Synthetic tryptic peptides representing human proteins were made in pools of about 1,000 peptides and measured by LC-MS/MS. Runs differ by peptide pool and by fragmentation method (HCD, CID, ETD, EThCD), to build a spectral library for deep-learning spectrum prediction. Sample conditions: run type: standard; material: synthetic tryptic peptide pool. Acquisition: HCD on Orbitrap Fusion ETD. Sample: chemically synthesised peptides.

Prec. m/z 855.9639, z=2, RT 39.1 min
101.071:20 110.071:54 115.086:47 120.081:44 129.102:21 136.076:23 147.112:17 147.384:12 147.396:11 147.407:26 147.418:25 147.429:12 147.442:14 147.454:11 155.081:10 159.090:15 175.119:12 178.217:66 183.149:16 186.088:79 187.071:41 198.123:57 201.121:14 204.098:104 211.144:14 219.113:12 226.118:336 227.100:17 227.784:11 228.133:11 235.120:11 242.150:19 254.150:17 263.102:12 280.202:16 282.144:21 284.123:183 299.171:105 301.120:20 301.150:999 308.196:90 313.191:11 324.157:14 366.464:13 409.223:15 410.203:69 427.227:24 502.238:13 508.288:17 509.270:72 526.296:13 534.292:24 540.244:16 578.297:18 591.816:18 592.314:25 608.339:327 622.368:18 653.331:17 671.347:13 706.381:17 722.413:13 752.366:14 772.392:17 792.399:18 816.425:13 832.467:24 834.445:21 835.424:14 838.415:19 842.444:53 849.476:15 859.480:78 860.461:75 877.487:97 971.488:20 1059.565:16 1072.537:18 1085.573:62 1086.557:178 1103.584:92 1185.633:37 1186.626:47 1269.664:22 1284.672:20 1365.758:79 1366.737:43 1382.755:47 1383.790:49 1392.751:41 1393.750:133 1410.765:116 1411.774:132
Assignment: QGLQVLTHPEPPLPQG
Estimated confidence: 99%
Mods: none
Formula: C77H123N21O23
Theoretical neutral mass: 1709.9101 Da
Bond coverage: 10 of 15
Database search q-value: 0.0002
Precursor neutral mass: 1709.913 Da
Termini: one end was not made by the enzyme
Identified fragments: a1 = 101.071, Imm-H = 110.071, int(PL-CO) = 183.149, b2 = 186.088, y2-NH3 = 187.071, int(PQ-CO) = 198.123, y2 = 204.098, int(PL) = 211.144, int(PQ) = 226.118, int(PE) = 227.100, int(QV) = 228.133, int(HP) = 235.120, int(LQ) = 242.150, b3-NH3 = 282.144, y3-NH3 = 284.123, b3 = 299.171, y3 = 301.150, int(PPL) = 308.196, int(PEP) = 324.157, b4-H2O = 409.223, b4-NH3 = 410.203, b4 = 427.227, b5-H2O = 508.288, b5-NH3 = 509.270, b5 = 526.296, int(PEPPL) = 534.292, b11-H2O++ = 591.816, b11-NH3++ = 592.314, y6 = 608.339, b7-H2O = 722.413, y8-H2O = 816.425, y8 = 834.445, b8-H2O = 859.480, b8-NH3 = 860.461, b8 = 877.487, y9 = 971.488, y10 = 1072.537, b10-H2O = 1085.573, b10-NH3 = 1086.557, b10 = 1103.584, y11 = 1185.633, y11 isotope = 1186.626, y12 = 1284.672, b13-H2O = 1392.751, b13-NH3 = 1393.750, b13 = 1410.765, b13 isotope = 1411.774